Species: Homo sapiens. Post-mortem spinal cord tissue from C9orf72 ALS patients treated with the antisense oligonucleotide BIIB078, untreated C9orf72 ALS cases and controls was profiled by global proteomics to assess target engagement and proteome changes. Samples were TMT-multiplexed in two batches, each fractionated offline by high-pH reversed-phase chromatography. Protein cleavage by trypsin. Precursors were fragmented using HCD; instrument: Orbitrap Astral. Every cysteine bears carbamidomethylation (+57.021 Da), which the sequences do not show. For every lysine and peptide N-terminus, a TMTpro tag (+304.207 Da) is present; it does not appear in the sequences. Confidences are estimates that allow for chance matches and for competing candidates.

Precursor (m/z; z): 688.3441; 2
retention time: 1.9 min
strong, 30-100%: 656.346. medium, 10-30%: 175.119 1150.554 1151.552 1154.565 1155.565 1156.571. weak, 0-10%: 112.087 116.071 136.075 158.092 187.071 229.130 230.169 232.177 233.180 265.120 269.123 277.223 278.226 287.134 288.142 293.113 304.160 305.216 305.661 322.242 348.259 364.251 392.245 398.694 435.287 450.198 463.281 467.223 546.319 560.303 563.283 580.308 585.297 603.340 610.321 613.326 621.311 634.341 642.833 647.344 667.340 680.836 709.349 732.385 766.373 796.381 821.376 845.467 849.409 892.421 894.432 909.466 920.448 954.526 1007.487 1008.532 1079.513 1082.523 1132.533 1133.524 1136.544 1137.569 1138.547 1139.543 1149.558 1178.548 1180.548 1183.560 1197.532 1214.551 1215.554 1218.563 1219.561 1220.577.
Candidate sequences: {"SAM[Oxidation]GELYER": "99%"}
PTMs: oxidation on M3 | Precursor mass error: -2.7 ppm | Matched intensity: 52%
Labelled peaks: imm(R-NH3) 112.087 | imm(Y) 136.075 | y1-NH3 158.092 | y1 175.119 | y2-NH3 287.134 | y2 304.160 | whole tag 305.216 | a1 364.251 | b1 392.245 | a2 435.287 | y3-NH3 450.198 | b2 463.281 | y3 467.223 | b3-CH4SO 546.319 | y4-NH3 563.283 | y4 580.308 | b4-CH4SO 603.340 | b3 610.321 | prec-CH4SO++ 656.346 | b4 667.340 | y5 709.349 | b5-CH4SO 732.385 | y6 766.373 | b5 796.381 | b6-CH4SO 845.467 | y7-CH4SO 849.409 | b6 909.466 | y8-CH4SO 920.448 | b7-CH4SO 1008.532 | b8-CH4SO 1137.569 | b8-H2O 1183.560